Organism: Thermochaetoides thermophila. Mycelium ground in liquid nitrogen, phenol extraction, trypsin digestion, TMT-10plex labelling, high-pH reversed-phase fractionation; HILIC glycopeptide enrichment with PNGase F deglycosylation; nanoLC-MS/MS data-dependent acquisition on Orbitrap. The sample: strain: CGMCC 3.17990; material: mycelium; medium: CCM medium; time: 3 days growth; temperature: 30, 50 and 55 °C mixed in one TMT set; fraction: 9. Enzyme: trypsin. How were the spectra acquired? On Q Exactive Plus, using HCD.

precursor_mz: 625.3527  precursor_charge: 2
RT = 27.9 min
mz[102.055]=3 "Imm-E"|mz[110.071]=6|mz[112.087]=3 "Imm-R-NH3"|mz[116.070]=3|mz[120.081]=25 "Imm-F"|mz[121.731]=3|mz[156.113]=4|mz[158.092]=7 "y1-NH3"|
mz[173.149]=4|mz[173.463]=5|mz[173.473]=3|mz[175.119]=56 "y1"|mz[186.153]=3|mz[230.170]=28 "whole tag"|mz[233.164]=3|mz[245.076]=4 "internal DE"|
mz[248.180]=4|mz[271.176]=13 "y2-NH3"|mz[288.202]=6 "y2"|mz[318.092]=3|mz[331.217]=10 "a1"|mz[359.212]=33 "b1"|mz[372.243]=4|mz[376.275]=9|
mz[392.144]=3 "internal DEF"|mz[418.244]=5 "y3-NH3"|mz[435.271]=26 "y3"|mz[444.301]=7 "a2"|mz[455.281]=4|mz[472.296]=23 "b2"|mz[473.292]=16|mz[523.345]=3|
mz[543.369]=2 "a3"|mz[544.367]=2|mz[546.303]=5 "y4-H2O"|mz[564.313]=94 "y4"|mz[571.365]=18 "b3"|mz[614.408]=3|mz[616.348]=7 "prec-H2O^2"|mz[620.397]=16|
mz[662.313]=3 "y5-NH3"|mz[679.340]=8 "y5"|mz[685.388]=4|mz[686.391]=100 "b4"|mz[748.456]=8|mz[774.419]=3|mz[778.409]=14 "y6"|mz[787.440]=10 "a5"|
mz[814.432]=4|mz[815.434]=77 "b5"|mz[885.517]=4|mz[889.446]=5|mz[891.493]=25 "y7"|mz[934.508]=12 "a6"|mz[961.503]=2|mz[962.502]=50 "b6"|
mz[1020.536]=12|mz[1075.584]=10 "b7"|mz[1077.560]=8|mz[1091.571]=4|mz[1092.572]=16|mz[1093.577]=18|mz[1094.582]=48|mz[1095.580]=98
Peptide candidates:
- [+229.1629]-EIVDEFIR [0.99]
Calculated mass: 1248.6917 Da; Error: -0.7 ppm; Matched intensity: 67%; Bond coverage: 7 of 7; Taxon: Chaetomium thermophilum; Observed mass: 1248.691 Da; Order not fixed by the main ion series: none
Probable second peptide in the scan: [+229.1629]-AATVSDDATMC[+57.0215]FLHGAPFK[+229.1629], 4+, precursor 625.07. Ions: b2 (372.24) | y1 (376.28) | b3 (473.29) | y2 (523.35) | y3 (620.40) | y5 (748.46) | b6 (774.42) | y6 (885.52) | b7 (889.45)